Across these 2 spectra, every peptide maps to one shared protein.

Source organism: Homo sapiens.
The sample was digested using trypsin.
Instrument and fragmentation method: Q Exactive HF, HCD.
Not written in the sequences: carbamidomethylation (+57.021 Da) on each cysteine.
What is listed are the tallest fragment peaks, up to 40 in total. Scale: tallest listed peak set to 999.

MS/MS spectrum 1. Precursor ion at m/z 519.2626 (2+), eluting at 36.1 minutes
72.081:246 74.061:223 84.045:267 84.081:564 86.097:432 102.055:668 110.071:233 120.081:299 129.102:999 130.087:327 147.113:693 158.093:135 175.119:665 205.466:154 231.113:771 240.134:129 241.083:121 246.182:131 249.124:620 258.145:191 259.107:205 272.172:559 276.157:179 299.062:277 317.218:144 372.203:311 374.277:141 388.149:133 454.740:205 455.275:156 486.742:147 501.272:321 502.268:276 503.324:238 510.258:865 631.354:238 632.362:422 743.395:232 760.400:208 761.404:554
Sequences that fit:
  EFEEEKVK | confident
Peak annotations: 129.102 -> y(1)-H2O | 510.258 -> parent-H2O++ | 147.113 -> y(1) | 102.055 -> a(1) | 249.124 -> a(2) | 84.081 -> imm K-NH3 | 761.404 -> y(6) | 632.362 -> y(5) | 130.087 -> y(1)-NH3 | 372.203 -> y(6)-H2O++ | 120.081 -> imm F | 84.045 -> imm E-H2O | 72.081 -> imm V | 503.324 -> y(4) | 743.395 -> y(6)-H2O | 259.107 -> b(2)-H2O | 454.740 -> y(7)++ | 258.145 -> internal-EK | 374.277 -> y(3) | 388.149 -> b(3)-H2O | 246.182 -> y(2) | 240.134 -> internal-EK-H2O

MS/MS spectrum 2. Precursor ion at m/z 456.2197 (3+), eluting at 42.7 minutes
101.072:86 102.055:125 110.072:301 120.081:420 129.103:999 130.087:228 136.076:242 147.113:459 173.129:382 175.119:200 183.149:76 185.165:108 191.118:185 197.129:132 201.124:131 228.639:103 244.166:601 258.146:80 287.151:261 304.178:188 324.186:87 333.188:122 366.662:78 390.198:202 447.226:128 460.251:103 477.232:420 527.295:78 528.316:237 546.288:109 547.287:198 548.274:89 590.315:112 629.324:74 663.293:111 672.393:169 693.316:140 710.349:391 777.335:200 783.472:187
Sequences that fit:
  FRPM[Oxidation]DNLSGGEK | confident
Peak annotations: 129.103 -> y(1)-H2O | 147.113 -> y(1) | 120.081 -> imm F | 477.232 -> y(5) | 287.151 -> b(2)-NH3 | 130.087 -> y(1)-NH3 | 390.198 -> y(4) | 777.335 -> b(6) | 304.178 -> b(2) | 102.055 -> imm E | 590.315 -> y(6) | 663.293 -> b(5) | 258.146 -> y(2)-H2O

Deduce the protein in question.
Structural maintenance of chromosomes protein 1A (SMC1A, Q14683).

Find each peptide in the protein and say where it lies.
EFEEEKVK (791-798), FRPMDNLSGGEK (1122-1133).

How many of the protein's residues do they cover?
That is 20 of 1233 residues, so 2%.